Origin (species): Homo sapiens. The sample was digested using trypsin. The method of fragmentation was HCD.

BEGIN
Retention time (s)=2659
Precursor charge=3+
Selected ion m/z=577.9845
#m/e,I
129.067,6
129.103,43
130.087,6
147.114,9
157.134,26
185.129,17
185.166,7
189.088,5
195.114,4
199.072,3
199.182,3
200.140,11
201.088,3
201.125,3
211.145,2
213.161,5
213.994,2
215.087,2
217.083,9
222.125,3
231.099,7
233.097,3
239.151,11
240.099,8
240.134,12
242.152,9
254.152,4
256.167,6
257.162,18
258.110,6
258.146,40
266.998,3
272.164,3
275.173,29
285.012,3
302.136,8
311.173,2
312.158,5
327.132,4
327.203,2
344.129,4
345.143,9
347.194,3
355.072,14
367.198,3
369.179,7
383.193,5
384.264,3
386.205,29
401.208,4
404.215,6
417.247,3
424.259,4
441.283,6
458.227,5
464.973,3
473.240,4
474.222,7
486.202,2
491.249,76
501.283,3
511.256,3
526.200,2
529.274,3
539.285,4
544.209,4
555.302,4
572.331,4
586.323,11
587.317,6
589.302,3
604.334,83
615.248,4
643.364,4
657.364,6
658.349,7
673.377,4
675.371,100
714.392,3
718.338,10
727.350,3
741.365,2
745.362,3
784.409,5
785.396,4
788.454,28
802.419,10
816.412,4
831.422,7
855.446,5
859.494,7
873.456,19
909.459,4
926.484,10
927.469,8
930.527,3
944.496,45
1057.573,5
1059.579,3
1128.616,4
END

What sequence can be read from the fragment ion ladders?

With a charge of 3+, the precursor at m/z 577.9845 amounts to 1730.932 Da as a neutral molecule.

y ions read from the C-terminal end; the starting point is water plus a proton (19.018):
y1 147.114: +128.096 = K
y2 275.173: +128.059 = Q
y3 404.215: +129.042 = E
y4 491.249: +87.034 = S
y5 604.334: +113.085 = L/I
y6 675.371: +71.037 = A
y7 788.454: +113.083 = L/I
y8 859.494: +71.040 = A
y9 930.527: +71.033 = A
y10 1059.579: +129.052 = E
Delta mass, final y ion to intact peptide (MH+): 672.36 = an unread stretch

b series, reading in from the N-terminus, initial value a proton (1.007):
b2 200.140: +199.133 = a gap (could be A + K, in either order)
b4 441.283: +241.143 = a gap (could be L/I + Q, in either order)
b5 572.331: +131.048 = M
b6 673.377: +101.046 = T
b7 802.419: +129.042 = E
b8 873.456: +71.037 = A
b9 944.496: +71.040 = A
b10 1057.573: +113.077 = L/I
b11 1128.616: +71.043 = A

Together the steps give [199.133 Da][241.143 Da]MTEAALALSEQK, with each open stretch written as its mass. L is written for L/I.

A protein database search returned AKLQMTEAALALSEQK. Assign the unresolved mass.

199.133: AK, 199.132 by calculation
241.143: LQ, 241.143 by calculation
The whole peptide comes to 1730.924 Da, against 1730.932 measured.

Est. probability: 0.98
Interpreted peaks: 147.114 y1, 275.173 y2, 404.215 y3, 491.249 y4, 604.334 y5, 675.371 y6, 788.454 y7, 859.494 y8, 930.527 y9, 1059.579 y10, 200.140 b2, 441.283 b4, 572.331 b5, 673.377 b6, 802.419 b7, 873.456 b8, 944.496 b9, 1057.573 b10, 1128.616 b11, 129.103 y1-H2O, 130.087 y1-NH3, 257.162 y2-H2O, 258.146 y2-NH3, 386.205 y3-H2O, 473.240 y4-H2O, 474.222 y4-NH3, 586.323 y5-H2O, 657.364 y6-H2O, 658.349 y6-NH3, 424.259 b4-NH3, 555.302 b5-NH3, 784.409 b7-H2O, 785.396 b7-NH3, 855.446 b8-H2O, 926.484 b9-H2O, 927.469 b9-NH3, 157.134 AL-CO internal, 185.129 AL internal, 189.088 SE-CO internal, 199.072 SE-H2O internal, 201.088 EA internal, 201.125 LS internal, 215.087 MT-H2O internal, 217.083 SE internal, 231.099 TE internal, 233.097 MT internal, 240.099 EQ-H2O internal, 242.152 LQ internal, 254.152 ALS-H2O internal, 256.167 AAL internal, 258.110 EQ internal, 272.164 ALS internal, 302.136 TEA internal, 327.132 SEQ-H2O internal, 327.203 AALA internal, 345.143 SEQ internal, 401.208 ALSE internal, 458.227 LSEQ internal